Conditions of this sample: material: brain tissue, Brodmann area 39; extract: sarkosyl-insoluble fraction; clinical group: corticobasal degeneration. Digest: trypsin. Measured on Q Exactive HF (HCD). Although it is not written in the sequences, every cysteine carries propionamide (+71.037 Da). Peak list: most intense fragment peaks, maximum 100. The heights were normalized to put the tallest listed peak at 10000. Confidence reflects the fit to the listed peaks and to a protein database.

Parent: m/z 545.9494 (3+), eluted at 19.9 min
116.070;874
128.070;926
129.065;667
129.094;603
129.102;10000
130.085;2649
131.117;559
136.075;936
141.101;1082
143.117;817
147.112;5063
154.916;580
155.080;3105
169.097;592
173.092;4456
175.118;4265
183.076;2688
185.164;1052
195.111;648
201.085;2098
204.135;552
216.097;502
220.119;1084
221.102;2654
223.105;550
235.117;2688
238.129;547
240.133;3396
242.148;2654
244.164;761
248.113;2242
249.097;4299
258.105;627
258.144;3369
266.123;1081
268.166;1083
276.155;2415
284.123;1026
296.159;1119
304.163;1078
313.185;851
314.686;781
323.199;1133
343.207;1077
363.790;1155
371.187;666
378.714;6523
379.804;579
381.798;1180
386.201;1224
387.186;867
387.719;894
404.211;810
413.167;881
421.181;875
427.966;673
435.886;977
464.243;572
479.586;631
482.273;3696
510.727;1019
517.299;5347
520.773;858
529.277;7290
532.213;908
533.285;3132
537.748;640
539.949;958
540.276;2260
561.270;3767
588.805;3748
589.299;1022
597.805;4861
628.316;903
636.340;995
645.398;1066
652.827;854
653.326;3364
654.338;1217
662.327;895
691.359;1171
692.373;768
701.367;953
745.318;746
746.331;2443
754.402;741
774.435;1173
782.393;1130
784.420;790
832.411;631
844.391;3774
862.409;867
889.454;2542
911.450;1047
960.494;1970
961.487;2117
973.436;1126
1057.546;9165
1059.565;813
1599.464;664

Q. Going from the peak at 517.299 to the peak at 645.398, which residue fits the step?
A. The spacing of 128.099 matches lysine (K), whose residue mass is 128.095.

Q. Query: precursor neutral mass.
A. (m/z − 1.00728) × 3 = 1634.826 Da.

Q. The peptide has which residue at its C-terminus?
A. K, that is, lysine.

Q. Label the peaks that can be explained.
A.
- y1+ +K, 147.112
- y2+ +E, 276.155
- y3+ +Q, 404.211
- y4+ +L, 517.299
- y5+ +K, 645.398
- y5++, 323.199
- y6+ +E, 774.435
- y6++, 387.719
- y7+ +D, 889.454
- y8+ +A, 960.494
- y9+ +P, 1057.546
- y9++, 529.277
- y10++ +H, 597.805
- b2+ +EA, 201.085
- b8+, 862.409
- y1-H2O+, 129.102
- y1-NH3+, 130.085
- y2-H2O+, 258.144
- y3-H2O+, 386.201
- y3-NH3+, 387.186
- y5-NH3++, 314.686
- y6-H2O++, 378.714
- y10-H2O++, 588.805
- y10-NH3++, 589.299
- y11-H2O++, 652.827
- y11-NH3++, 653.326
- b2-H2O+, 183.076
- b3-H2O+, 296.159
- b5-H2O+, 561.270
- b8-H2O+, 844.391
- b9-H2O+, 973.436
- a2+, 173.092
- precursor-H2O+++, 539.949
- precursor-NH3+++, 540.276
- internal PA-CO, 141.101
- internal PA, 169.097
- internal HP, 235.117
- internal QH-CO, 238.129
- internal IQ, 242.148
- internal QE, 258.105
- internal QH, 266.123
- internal PAD, 284.123
- internal AIQ, 313.185
- internal PADE, 413.167
- internal HPAD, 421.181
- internal PADEKL, 654.338

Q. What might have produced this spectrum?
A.
1. EAIQHPADEKLQEK, probability 0.99

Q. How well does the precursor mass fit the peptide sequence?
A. Taking 545.9494 as the calculated m/z, the error equals 0.0 ppm.